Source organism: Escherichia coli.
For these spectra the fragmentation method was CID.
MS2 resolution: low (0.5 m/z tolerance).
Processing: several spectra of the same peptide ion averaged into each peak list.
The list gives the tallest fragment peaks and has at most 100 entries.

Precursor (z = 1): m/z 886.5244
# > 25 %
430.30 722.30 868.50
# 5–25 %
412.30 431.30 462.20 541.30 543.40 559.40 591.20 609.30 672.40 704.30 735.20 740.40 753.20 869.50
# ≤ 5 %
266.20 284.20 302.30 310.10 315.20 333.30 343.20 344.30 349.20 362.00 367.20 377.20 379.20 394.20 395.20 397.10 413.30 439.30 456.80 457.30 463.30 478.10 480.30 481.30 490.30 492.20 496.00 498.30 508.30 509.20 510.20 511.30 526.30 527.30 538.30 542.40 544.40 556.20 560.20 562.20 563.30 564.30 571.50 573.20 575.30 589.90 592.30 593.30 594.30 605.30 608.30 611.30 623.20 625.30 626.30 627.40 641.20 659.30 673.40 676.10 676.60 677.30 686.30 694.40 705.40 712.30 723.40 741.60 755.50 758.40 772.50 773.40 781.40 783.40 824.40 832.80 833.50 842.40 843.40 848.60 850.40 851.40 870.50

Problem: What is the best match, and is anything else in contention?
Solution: LTIEPSVK (0.98)

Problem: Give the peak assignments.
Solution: y4-H2O at 412.30 | y4-H2O+i at 413.30 | y4 at 430.30 | y4+i at 431.30 | y5-H2O at 541.30 | y5-H2O+i at 542.40 | y6 at 672.40 | y6+i at 673.40 | b7-H2O at 722.30 | b7-H2O+i at 723.40 | b7 at 740.40 | b7+i at 741.60 | parent-H2O at 868.50